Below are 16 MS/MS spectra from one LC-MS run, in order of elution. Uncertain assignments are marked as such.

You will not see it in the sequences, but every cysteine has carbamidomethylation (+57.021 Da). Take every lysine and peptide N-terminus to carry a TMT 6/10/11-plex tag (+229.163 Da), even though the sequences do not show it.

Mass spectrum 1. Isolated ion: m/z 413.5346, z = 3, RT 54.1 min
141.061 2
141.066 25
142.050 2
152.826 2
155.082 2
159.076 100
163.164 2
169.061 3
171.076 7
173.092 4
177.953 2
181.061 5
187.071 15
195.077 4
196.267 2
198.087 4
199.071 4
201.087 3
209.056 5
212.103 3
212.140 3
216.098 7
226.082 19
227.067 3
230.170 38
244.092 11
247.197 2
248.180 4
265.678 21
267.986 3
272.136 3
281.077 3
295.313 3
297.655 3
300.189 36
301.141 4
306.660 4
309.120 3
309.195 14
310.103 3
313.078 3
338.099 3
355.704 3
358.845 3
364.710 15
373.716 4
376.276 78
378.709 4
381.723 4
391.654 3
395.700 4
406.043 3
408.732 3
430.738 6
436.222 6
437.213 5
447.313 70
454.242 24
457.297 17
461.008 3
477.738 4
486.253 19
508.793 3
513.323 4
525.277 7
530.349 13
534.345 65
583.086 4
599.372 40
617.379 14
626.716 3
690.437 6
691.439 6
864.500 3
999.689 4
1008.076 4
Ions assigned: nothing assigned
Proposed peptide: unidentified

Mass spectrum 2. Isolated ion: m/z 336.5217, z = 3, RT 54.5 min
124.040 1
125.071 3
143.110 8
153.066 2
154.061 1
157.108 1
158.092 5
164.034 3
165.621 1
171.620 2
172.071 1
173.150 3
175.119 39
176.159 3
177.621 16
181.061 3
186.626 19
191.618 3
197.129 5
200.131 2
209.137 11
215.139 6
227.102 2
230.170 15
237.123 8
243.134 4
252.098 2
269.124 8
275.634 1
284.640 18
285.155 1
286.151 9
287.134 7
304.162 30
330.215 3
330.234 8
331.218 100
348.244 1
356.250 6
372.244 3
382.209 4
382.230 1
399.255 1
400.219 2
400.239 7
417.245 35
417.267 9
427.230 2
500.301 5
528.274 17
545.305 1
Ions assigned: nothing assigned
Proposed peptide: no reliable match

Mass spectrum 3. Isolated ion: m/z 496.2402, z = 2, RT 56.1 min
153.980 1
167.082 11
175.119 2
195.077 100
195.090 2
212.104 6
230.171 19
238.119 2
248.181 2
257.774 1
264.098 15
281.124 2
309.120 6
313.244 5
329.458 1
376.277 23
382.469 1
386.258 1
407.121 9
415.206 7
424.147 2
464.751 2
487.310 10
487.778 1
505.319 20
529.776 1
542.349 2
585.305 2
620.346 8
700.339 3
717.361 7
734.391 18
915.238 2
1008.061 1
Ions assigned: nothing assigned
Proposed peptide: no reliable match

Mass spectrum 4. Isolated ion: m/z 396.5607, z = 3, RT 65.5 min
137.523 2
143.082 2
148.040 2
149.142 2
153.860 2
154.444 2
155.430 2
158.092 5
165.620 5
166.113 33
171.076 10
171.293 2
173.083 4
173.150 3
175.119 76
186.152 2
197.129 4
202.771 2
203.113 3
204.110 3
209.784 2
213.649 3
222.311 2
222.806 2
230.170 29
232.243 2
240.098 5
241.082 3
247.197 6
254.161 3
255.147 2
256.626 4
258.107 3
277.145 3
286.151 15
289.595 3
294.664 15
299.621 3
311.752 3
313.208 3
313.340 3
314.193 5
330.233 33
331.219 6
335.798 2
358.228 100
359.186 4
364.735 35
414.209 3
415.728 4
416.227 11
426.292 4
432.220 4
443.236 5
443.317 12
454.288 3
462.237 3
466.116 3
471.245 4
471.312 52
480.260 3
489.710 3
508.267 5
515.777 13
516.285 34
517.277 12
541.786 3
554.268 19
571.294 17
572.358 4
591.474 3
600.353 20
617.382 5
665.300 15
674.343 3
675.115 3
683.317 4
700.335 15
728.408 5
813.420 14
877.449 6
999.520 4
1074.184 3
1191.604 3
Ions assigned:
175.12	y1+ +R
331.22	y2+ +R
166.11	y2++
294.66	y4++ +QE
359.19	y5++ +E
415.73	y6++ +L
358.23	b1+ +Q
471.31	b2+ +L
600.35	b3+ +E
728.41	b4+ +Q
158.09	y1-NH3+
313.21	y2-H2O+
314.19	y2-NH3+
443.24	y3-NH3+
571.29	y4-NH3+
286.15	y4-NH3++
700.34	y5-NH3+
813.42	y6-NH3+
454.29	b2-NH3+
330.23	a1+
443.32	a2+
572.36	a3+
240.10	int EQ-H2O
258.11	int EQ
414.21	int QER
230.17	whole tag
Proposed peptide: QLEQERR, probability 90%
Precursor error: -1.6 ppm
Protein's organism: Homo sapiens

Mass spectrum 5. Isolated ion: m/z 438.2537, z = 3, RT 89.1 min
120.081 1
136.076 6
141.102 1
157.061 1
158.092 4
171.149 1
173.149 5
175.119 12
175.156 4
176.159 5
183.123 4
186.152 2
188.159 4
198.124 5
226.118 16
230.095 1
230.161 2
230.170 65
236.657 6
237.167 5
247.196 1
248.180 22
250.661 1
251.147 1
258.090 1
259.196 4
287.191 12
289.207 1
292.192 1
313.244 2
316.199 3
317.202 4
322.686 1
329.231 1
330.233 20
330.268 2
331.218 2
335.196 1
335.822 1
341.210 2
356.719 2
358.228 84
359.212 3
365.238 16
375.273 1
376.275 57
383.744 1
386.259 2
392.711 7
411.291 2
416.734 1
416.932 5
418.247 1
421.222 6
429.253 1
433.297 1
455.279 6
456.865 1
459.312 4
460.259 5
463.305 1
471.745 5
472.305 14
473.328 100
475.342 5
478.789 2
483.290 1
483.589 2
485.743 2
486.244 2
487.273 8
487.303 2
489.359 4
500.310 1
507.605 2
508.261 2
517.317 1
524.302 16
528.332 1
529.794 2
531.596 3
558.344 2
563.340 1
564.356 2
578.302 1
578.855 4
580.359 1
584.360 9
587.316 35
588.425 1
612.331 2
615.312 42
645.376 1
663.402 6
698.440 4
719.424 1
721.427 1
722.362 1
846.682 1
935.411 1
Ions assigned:
376.28	y1+ +K
473.33	y2+ +P
237.17	y2++
698.44	y4+ +PQ
287.19	b1+ +G
358.23	b2+ +A
455.28	b3+ +P
615.31	b4+ +C
584.36	y3-NH3+
341.21	y4-NH3++
421.22	y5-NH3++
259.20	a1+
330.23	a2+
587.32	a4+
198.12	int PQ-CO
226.12	int PQ
230.10	int PC-CO
258.09	int PC
230.17	whole tag
Proposed peptide: GAPCPQPK, probability 65%

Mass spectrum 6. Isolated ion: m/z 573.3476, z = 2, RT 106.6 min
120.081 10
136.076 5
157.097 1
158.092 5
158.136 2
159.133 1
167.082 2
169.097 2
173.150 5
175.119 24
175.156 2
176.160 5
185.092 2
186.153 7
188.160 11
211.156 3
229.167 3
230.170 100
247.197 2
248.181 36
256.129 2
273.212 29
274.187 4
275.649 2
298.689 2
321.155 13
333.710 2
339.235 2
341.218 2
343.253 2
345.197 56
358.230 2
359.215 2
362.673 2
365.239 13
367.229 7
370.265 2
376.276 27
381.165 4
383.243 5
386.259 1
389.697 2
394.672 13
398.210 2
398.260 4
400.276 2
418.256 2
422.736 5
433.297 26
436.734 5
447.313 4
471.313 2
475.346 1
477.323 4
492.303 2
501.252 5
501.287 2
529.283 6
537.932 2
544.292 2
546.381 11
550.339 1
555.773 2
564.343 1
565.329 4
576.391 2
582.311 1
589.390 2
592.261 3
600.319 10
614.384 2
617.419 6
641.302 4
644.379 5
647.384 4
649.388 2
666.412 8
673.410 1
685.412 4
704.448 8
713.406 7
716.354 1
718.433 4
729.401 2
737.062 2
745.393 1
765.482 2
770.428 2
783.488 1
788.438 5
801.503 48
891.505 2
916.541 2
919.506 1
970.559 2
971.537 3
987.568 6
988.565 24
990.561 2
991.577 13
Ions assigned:
376.28	y1+ +K
433.30	y2+ +G
546.38	y3+ +I
617.42	y4+ +A
704.45	y5+ +S
801.50	y6+ +P
345.20	b1+ +D
529.28	b3+ +PS
600.32	b4+ +A
713.41	b5+ +I
770.43	b6+ +G
783.49	y6-H2O+
582.31	b4-H2O+
501.29	a3+
685.41	a5+
564.34	precursor-H2O++
256.13	int PSA
230.17	whole tag
Proposed peptide: DPSAIGK, probability 85%
Precursor error: -4.5 ppm
Protein's organism: Homo sapiens

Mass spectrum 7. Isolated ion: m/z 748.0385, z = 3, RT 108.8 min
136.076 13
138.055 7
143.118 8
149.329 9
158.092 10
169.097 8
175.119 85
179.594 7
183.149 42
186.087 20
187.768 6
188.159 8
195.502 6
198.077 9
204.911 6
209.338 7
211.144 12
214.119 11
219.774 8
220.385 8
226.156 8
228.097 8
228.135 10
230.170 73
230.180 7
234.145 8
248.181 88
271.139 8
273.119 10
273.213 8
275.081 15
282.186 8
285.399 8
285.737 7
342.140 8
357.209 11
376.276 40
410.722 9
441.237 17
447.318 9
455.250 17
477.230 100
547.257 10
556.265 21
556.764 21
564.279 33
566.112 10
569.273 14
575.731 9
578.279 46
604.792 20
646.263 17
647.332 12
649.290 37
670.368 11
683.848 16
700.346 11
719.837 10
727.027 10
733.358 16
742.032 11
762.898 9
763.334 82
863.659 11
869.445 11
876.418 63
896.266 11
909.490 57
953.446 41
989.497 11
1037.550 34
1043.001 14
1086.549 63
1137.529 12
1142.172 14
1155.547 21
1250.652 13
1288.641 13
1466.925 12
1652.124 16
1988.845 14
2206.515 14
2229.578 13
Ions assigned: nothing assigned
Proposed peptide: unknown

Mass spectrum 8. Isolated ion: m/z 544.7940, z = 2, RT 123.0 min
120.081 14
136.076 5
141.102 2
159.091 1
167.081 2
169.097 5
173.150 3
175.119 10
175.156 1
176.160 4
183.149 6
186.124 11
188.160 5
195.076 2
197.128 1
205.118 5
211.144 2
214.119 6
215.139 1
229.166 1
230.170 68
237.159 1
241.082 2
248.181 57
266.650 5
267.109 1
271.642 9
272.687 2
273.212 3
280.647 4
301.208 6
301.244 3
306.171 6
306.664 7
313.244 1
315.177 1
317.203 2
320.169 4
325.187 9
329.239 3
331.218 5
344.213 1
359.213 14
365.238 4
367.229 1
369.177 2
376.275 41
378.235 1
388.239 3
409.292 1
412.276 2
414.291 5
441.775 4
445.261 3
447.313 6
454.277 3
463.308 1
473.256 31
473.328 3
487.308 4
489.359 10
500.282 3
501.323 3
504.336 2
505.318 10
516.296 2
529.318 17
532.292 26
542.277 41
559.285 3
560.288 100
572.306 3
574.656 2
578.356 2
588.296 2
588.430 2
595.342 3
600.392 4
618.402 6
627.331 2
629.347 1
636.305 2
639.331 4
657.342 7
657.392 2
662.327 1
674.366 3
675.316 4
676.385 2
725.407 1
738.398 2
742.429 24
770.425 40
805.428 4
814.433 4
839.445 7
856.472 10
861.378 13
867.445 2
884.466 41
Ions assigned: nothing assigned
Proposed peptide: unassigned

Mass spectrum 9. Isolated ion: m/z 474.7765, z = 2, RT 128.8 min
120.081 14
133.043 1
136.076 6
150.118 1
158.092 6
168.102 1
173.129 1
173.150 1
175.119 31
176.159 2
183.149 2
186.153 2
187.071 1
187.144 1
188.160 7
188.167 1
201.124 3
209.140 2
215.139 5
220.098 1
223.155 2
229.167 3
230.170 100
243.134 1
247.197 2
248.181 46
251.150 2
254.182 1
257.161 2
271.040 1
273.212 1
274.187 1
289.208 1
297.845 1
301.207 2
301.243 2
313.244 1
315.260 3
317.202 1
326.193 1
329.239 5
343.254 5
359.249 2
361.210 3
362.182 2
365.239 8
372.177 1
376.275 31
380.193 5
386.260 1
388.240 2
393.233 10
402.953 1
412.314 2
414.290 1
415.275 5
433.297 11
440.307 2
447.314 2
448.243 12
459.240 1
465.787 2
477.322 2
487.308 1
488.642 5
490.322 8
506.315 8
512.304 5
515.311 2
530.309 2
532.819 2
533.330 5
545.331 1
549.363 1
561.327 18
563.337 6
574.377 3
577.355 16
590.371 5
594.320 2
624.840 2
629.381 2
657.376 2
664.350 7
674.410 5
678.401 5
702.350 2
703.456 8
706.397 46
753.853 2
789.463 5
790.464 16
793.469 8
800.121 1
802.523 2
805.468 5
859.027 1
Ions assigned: nothing assigned
Proposed peptide: no confident match

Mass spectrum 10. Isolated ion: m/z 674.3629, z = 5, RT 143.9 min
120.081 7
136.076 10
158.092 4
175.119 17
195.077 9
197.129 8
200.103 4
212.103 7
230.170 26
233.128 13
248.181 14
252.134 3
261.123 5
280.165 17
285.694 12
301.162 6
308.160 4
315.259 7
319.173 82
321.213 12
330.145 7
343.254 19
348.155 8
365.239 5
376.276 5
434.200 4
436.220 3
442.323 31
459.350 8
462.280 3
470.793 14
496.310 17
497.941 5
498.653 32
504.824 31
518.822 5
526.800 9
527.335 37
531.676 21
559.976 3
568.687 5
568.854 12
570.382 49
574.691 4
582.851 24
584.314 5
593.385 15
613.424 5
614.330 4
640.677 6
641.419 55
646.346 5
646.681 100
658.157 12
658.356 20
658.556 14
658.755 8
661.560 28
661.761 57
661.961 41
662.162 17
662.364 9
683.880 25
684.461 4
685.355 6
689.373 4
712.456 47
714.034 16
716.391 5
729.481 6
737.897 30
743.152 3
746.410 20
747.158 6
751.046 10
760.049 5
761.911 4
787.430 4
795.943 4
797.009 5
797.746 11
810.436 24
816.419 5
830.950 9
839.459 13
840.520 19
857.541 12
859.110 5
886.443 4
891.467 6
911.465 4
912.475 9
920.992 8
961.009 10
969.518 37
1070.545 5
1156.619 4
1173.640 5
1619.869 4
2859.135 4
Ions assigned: nothing assigned
Proposed peptide: unassigned

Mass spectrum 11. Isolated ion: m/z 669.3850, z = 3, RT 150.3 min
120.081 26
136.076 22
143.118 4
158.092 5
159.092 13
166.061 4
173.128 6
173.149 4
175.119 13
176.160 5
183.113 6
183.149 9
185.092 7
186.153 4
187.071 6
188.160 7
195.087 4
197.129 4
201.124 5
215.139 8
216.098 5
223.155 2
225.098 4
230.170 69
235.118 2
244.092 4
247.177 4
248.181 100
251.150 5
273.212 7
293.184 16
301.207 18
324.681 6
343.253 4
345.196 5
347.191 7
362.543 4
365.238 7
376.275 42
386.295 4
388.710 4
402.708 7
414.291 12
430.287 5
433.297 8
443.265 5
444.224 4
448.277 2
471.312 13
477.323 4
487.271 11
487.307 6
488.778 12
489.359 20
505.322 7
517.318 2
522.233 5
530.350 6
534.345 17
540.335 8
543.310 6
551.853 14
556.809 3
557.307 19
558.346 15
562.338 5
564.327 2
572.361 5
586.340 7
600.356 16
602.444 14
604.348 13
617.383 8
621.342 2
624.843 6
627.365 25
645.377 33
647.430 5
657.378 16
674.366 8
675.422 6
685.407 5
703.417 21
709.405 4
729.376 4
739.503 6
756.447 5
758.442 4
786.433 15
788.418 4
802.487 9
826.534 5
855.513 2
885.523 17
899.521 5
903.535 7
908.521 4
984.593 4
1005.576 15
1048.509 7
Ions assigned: nothing assigned
Proposed peptide: unassigned

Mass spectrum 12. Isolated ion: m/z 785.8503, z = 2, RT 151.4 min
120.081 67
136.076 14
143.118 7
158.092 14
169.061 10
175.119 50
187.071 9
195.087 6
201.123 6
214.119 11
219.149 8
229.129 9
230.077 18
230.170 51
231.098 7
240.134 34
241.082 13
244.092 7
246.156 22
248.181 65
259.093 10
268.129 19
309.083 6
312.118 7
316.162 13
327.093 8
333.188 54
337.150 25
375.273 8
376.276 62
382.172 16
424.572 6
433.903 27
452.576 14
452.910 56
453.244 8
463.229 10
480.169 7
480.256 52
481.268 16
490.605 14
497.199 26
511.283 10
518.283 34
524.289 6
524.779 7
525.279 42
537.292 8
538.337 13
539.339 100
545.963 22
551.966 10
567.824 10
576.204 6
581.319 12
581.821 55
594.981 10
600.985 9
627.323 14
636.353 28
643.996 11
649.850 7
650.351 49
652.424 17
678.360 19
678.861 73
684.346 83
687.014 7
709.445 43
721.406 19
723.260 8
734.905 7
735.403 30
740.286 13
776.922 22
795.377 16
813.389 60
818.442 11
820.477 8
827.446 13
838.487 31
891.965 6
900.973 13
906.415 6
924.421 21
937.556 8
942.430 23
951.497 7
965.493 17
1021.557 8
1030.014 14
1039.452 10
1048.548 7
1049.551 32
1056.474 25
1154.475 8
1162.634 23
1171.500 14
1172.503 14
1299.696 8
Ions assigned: nothing assigned
Proposed peptide: unidentified

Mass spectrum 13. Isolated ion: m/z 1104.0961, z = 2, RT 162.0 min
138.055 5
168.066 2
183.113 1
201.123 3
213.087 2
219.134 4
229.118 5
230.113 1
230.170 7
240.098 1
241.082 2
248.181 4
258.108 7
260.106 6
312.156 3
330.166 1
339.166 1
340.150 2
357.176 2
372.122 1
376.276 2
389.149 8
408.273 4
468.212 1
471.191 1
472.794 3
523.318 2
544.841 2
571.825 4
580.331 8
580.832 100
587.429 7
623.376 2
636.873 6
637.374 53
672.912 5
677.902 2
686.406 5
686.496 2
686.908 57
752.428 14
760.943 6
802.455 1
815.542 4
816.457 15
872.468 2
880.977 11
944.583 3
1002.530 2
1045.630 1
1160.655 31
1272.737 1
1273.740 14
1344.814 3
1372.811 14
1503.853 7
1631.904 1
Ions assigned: nothing assigned
Proposed peptide: not identified

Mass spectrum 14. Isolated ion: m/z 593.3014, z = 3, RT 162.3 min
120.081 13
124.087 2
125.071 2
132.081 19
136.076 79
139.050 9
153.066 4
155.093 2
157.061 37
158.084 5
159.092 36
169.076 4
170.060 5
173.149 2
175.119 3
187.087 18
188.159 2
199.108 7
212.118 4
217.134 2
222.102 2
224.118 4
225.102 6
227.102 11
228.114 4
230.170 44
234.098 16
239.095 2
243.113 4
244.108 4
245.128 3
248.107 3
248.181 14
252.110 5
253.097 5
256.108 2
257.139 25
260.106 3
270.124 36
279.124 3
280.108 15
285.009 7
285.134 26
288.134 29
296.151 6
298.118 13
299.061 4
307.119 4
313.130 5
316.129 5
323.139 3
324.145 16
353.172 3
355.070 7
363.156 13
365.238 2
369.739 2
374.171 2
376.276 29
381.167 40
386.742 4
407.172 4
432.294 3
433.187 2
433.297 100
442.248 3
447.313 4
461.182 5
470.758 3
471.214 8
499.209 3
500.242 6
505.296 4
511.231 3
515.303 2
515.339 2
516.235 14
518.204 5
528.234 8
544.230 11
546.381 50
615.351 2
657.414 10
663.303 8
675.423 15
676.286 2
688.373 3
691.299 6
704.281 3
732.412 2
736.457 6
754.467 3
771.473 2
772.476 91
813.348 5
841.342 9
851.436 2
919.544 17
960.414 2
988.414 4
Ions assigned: nothing assigned
Proposed peptide: not identified

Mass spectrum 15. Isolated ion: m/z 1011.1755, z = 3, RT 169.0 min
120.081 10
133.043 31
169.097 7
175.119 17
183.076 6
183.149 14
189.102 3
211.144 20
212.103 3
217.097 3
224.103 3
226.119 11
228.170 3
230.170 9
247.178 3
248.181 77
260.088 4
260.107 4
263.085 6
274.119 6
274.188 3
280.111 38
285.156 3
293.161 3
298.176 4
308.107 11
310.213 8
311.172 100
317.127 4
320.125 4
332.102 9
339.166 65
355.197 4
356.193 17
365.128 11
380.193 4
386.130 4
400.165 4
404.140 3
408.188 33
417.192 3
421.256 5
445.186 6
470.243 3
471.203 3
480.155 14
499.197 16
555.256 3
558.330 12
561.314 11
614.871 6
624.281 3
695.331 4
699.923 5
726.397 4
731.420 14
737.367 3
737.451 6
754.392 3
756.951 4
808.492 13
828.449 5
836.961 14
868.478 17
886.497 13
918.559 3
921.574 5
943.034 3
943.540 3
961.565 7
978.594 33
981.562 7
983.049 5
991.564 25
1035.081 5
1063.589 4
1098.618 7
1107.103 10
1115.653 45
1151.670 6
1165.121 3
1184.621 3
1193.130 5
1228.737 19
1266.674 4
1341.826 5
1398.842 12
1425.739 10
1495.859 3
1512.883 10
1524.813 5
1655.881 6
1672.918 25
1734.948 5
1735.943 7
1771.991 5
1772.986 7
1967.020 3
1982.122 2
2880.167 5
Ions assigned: nothing assigned
Proposed peptide: not identified

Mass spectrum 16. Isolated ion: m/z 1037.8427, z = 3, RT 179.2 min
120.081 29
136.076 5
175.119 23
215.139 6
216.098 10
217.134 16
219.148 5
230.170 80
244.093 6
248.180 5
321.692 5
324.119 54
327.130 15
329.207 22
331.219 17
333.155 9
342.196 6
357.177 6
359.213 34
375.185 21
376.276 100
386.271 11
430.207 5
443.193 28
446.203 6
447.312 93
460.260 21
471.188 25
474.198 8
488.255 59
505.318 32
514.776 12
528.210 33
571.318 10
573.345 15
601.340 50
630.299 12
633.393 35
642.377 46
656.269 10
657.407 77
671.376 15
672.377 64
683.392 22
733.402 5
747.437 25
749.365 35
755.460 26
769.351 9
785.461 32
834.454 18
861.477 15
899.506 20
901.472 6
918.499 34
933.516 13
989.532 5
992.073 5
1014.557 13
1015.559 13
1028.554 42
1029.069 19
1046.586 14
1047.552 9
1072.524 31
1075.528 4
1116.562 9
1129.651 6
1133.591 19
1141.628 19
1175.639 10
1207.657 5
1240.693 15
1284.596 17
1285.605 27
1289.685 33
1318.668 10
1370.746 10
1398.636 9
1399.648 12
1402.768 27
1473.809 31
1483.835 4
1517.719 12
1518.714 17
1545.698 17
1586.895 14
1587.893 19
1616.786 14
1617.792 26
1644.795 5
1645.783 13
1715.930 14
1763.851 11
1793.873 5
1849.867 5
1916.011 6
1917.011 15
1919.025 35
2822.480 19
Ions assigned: nothing assigned
Proposed peptide: none found

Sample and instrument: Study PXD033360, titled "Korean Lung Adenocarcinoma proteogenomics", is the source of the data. The sample comes from Homo sapiens. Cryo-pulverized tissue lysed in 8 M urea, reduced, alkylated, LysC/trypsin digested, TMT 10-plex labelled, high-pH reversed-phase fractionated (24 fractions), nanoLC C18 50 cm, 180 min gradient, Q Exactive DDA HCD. The sample: material: lung tissue; clinical group: never-smoker lung adenocarcinoma without EGFR or ALK alteration; extract: tryptic peptides, high-pH reversed-phase fraction, global proteome; fraction: 20. Peptides were generated by digestion with trypsin. Run on Q Exactive, fragmented with HCD.